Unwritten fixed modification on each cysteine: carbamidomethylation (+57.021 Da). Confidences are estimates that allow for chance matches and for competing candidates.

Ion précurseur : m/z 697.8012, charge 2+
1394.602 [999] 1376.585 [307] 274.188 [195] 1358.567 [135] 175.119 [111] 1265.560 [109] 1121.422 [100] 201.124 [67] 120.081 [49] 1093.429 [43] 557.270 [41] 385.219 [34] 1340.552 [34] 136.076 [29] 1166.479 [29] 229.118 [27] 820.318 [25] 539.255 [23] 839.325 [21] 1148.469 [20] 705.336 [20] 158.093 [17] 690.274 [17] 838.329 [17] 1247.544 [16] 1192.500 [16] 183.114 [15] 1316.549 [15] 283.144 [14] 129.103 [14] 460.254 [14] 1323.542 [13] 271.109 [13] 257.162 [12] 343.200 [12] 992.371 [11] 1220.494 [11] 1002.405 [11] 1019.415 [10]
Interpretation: EVFYEMNGEVR + a sodium ion in place of a proton (+21.982 Da) (site open), 90%
From protein: Pyruvate carboxylase (SMACR_05967, A0A8S8ZUM7); Location: 1045-1055; Species: Sordaria macrospora
Assignments: {"immonium F": 120.081, "immonium Y": 136.076, "y1-NH3": 158.093, "y1": 175.119, "a2": 201.124, "b2": 229.118, "y2-NH3": 257.162, "y2": 274.188, "y3-H2O": 385.219, "y4": 460.254, "b4": 539.255, "y5-NH3": 557.270, "b5": 690.274, "y6": 705.336, "y7-NH3": 839.325, "b8": 992.371, "y8-NH3": 1002.405, "y8": 1019.415, "a9": 1093.429, "b9": 1121.422, "y9-H2O": 1148.469, "y9": 1166.479, "a10": 1192.500, "b10": 1220.494, "y10-H2O": 1247.544, "y10": 1265.560, "parent": 1394.602}

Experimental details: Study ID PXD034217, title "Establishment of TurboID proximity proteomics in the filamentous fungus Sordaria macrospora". Species: Sordaria macrospora. Recorded for this sample: material: mycelium; medium: Sordaria Westergaard's medium with 50 nM biotin and 40 mg/L arginine; time: 4 days growth; treatment: biotin boost 10 µM, 30 min; extract: biotin affinity purification (Strep-Tactin). Enzyme: trypsin. Instrument = Q Exactive HF. Fragment m/z values are singly charged equivalents where a charge could be assigned, and as recorded otherwise.